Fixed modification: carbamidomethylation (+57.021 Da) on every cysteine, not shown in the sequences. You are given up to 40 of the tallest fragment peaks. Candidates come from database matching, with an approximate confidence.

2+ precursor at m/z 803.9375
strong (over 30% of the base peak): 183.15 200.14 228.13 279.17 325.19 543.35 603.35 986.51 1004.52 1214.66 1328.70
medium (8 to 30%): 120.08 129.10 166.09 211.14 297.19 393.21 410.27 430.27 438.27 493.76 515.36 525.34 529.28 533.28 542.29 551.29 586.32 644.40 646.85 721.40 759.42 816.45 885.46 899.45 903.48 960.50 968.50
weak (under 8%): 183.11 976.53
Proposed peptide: KSTLITDGSTPINLF [0.99]
Calculated monoisotopic mass: 1605.8614 Da
Mass error: -0.6 ppm
Explained intensity: 88%
Cleavages seen: 11 of 14
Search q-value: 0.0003
Source protein: Major vault protein (MVP, Q14764)
Protein positions: 828-842
Taxon: Homo sapiens
Explained peaks: 166.09 = y1 | 279.17 = y2 | 393.21 = y3 | 603.35 = y5 | 430.27 = b4 | 543.35 = b5 | 644.40 = b6 | 759.42 = b7 | 816.45 = b8 | 903.48 = b9 | 1004.52 = b10 | 551.29 = b11(2+) | 1214.66 = b12 | 1328.70 = b13 | 721.40 = b14(2+) | 586.32 = y5-NH3 | 525.34 = b5-H2O | 885.46 = b9-H2O | 986.51 = b10-H2O | 493.76 = b10-H2O(2+) | 542.29 = b11-H2O(2+) | 515.36 = a5 | 976.53 = a10 | 183.15 = int PI-CO | 200.14 = int IN-CO | 211.14 = int PI | 228.13 = int IN | 325.19 = int PIN | 438.27 = int PINL | 120.08 = immonium F

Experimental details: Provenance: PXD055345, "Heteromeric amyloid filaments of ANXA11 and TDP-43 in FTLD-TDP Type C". Sample organism: Homo sapiens. Recorded for this sample: material: prefrontal cortex, sarkosyl-insoluble filament extract; clinical group: FTLD-TDP type C; extract: sarkosyl-insoluble, chymotrypsin digest; fraction: 1. Proteins were proteolysed with chymotrypsin. Spectra were acquired by HCD fragmentation; the instrument was Q Exactive Plus.